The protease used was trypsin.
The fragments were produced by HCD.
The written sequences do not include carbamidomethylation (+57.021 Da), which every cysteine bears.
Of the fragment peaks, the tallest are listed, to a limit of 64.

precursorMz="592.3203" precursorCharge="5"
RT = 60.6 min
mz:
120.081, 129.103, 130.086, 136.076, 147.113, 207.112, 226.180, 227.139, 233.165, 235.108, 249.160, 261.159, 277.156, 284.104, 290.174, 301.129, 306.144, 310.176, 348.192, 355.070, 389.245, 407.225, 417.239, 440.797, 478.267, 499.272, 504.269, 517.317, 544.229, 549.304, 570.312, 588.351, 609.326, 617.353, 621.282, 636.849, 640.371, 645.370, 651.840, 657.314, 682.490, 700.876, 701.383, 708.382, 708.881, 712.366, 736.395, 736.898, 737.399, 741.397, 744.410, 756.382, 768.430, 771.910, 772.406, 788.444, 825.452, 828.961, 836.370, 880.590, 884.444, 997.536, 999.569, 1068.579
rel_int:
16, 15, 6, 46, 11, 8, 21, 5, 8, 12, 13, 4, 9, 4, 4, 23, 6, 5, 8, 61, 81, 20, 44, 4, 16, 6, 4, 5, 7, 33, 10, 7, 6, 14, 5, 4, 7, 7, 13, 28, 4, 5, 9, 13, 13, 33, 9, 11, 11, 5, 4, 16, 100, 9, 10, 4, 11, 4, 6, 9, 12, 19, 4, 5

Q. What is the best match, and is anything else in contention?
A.
  YHGWIVQKIFQAALYAAPYKSDFLK | almost certain

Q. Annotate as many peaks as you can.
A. 120.081 = immonium F | 129.103 = y1-H2O | 130.086 = y1-NH3 | 136.076 = immonium Y | 147.113 = y1 | 301.129 = b2 | 306.144 = int YAA | 348.192 = int ALY | 499.272 = y8++ | 517.317 = int QKIF | 544.229 = b4 | 570.312 = y10++ | 609.326 = y5 | 636.849 = b10++ | 651.840 = y11++ | 657.314 = b5 | 700.876 = b11++ | 708.382 = y12++ | 708.881 = y12++ iso1 | 736.395 = b12++ | 736.898 = b12++ iso1 | 737.399 = b12++ iso2 | 756.382 = b6 | 771.910 = b13++ | 772.406 = b13++ iso1 | 884.444 = b7 | 997.536 = y8 | 1068.579 = y9

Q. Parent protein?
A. Glycolipid transfer protein (GLTP, Q9NZD2), residues 139 to 163.